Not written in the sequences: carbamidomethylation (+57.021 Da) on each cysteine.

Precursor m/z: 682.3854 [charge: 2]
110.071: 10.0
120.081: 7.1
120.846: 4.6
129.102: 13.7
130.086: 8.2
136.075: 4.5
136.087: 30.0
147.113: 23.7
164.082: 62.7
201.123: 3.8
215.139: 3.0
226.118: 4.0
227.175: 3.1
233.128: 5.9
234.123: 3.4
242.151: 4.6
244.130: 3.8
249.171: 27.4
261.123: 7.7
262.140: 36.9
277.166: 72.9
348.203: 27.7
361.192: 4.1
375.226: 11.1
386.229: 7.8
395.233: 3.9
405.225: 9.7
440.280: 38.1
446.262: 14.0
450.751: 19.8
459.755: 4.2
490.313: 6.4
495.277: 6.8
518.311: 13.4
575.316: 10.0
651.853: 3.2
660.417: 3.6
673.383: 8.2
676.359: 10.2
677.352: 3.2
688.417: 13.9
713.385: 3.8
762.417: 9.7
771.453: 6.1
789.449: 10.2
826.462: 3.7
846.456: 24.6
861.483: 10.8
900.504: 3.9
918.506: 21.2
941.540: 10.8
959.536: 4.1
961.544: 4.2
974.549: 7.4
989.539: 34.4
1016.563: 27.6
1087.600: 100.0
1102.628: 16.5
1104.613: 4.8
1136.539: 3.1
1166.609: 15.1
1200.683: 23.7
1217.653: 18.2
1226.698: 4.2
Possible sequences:
- (+26)-HLAGLGLTEAIDK, probability 70%
Neutral mass: 1362.756 Da
Labelled peaks:
110.071,imm H
129.102,y1-H2O+
130.086,y1-NH3+
136.087,a1+
147.113,y1+
164.082,b1+
215.139,internal-LT
242.151,internal-LAG
244.130,y2-H2O+
249.171,a2+
262.140,y2+
277.166,b2+
348.203,b3+
375.226,y3+
386.229,b8-H2O++
395.233,b8++
405.225,b4+
446.262,y4+
450.751,b9-H2O++
459.755,b9++
490.313,a5+
495.277,b10++
518.311,b5+
660.417,a7+
673.383,p-H2O++
676.359,y6+
688.417,b7+
771.453,b8-H2O+
846.456,y8+
900.504,b9-H2O+
918.506,b9+
941.540,y9-H2O+
959.536,y9+
961.544,a10+
989.539,b10+
1016.563,y10+
1087.600,y11+
1102.628,b11+
1200.683,y12+
1217.653,b12+

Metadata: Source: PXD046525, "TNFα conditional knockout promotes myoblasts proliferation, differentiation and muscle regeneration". Sample: Mus musculus. Enzyme used for proteolysis: trypsin. How were the spectra acquired? On Orbitrap Exploris 480, using HCD.